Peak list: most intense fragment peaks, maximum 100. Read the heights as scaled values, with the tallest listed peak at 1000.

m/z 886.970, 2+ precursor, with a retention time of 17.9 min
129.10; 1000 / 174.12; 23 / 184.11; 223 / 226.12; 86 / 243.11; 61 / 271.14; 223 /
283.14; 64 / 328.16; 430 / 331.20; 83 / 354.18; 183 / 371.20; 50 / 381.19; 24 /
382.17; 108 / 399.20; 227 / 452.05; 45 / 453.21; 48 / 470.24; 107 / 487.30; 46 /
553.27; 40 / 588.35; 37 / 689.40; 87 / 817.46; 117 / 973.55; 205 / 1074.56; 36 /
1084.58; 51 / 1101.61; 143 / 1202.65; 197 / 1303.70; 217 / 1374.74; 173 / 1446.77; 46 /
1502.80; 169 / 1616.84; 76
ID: [Carbamidomethyl]-VNGAATTQGVQTTRPSK (80%)
Measured neutral mass: 1771.925 Da
Ion assignments: [(331.20, "y3 +PSK"), (487.30, "y4 +R"), (588.35, "y5 +T"), (689.40, "y6 +T"), (817.46, "y7 +Q"), (973.55, "y9 +GV"), (1101.61, "y10 +Q"), (1202.65, "y11 +T"), (1303.70, "y12 +T"), (1374.74, "y13 +A"), (1502.80, "y15 +GA"), (1616.84, "y16 +N"), (271.14, "b2 +[Carbamidomethyl]-VN"), (328.16, "b3 +G"), (399.20, "b4 +A"), (470.24, "b5 +A"), (1084.58, "y10-NH3"), (381.19, "b4-H2O"), (382.17, "b4-NH3"), (453.21, "b5-NH3"), (553.27, "b6-H2O"), (129.10, "a1"), (371.20, "a4"), (243.11, "internal NGA")]

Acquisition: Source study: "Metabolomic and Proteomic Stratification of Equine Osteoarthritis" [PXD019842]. This sample is of Equus caballus origin. Sample conditions: material: synovial fluid; extract: native (no depletion). Digestion: trypsin. Tandem mass spectra were obtained on Q Exactive.